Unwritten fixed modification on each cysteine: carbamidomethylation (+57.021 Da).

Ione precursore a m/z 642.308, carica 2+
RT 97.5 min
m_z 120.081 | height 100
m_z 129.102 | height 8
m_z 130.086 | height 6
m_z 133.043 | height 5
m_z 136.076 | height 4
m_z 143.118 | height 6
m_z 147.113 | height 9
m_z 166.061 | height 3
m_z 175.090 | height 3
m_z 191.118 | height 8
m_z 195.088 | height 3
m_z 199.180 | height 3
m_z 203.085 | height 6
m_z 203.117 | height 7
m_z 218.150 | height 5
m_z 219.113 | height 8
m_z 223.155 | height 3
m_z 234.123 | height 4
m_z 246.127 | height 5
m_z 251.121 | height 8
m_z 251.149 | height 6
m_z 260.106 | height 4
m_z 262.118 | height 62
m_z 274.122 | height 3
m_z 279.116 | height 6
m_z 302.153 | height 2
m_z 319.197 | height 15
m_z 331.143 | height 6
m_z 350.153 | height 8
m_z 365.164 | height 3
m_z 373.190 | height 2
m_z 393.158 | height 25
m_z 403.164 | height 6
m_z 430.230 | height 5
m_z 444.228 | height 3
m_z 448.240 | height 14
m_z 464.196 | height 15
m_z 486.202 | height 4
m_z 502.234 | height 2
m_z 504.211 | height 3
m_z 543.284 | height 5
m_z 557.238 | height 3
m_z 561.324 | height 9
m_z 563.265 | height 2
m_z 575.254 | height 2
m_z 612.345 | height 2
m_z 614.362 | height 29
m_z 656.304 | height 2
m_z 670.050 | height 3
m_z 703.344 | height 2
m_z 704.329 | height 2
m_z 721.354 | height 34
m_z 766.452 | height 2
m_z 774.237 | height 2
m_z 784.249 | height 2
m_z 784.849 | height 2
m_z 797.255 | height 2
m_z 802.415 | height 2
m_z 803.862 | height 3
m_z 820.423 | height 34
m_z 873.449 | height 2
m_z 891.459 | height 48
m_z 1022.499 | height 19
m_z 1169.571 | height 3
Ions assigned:
Imm-F 120.081
b2 262.118
y8 891.459
y6 721.354
y7 820.423
b3 393.158
y9 1022.499
y3 319.197
b4 464.196
y4 448.240
y5 561.324
y1 147.113
internal-FM-CO 251.121
y1-H2O 129.102
internal-FMA 350.153
internal-AVC 331.143
y1-NH3 130.086
internal-FM 279.116
internal-CIE 403.164
internal-MA 203.085
y2 218.150
y4-H2O 430.230
Imm-C(cam) 133.043
internal-CI-CO 246.127
a2 234.123
internal-VC 260.106
internal-CI 274.122
y10 1169.571
internal-MA-CO 175.090
a3 365.164
internal-AVCI 444.228
internal-CIET 504.211
y6-NH3 704.329
y6-H2O 703.344
y7-H2O 802.415
internal-VCI 373.190
b5 563.265
internal-MAV 302.153
internal-VCIE 502.234
y8-H2O 873.449
Peptide: (+43.01)-AFMAVCIETAK, 0.90
Modified residues: carbamylation on the N-terminus; Bond coverage: 10 of 10; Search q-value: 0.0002; Measured neutral mass: 1282.601 Da

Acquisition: Protein cleavage by trypsin. Acquisition details: instrument Orbitrap Exploris 480, fragmentation HCD.